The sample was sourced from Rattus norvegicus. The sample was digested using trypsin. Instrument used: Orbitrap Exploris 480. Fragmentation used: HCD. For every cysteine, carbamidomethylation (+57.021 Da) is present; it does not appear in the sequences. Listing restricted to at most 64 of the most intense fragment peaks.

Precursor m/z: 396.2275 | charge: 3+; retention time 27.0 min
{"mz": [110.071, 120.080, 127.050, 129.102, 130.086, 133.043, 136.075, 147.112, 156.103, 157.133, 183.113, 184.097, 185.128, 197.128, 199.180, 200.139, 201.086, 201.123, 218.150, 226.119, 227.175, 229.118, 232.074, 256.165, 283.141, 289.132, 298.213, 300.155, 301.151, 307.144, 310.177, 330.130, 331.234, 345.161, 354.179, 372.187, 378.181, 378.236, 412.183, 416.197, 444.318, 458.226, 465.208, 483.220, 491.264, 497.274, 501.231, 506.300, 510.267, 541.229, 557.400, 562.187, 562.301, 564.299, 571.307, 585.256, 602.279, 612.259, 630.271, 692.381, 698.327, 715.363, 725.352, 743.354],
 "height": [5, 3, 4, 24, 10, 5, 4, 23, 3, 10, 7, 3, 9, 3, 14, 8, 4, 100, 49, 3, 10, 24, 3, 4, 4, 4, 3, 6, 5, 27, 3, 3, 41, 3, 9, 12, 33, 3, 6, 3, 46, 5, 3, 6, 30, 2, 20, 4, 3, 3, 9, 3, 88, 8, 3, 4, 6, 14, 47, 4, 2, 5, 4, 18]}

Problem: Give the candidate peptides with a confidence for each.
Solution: GDKAEEIIIAK (almost certain)

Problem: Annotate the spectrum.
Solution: {"y1-H2O": 129.102, "y1-NH3": 130.086, "y1": 147.112, "internal IA-CO": 157.133, "internal IA": 185.128, "internal II-CO": 199.180, "y2-H2O": 200.139, "internal AE": 201.086, "y2-NH3": 201.123, "y2": 218.150, "internal II": 227.175, "b3-H2O": 283.141, "internal IIA": 298.213, "b3": 301.151, "internal AEE": 330.130, "y3": 331.234, "b4-H2O": 354.179, "b4": 372.187, "y4": 444.318, "internal KAEE": 458.226, "b5-H2O": 483.220, "b5": 501.231, "y5": 557.400, "a6": 602.279, "b6-H2O": 612.259, "b6": 630.271, "a7": 715.363, "b7-H2O": 725.352, "b7": 743.354}

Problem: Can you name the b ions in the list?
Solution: b3, b4, b5, b6 and b7.

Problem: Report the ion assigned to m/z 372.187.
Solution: m/z 372.187 represents b4, namely the first 4 residues (GDKA), charge 1+.

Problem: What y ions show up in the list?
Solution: y1, y2, y3, y4 and y5.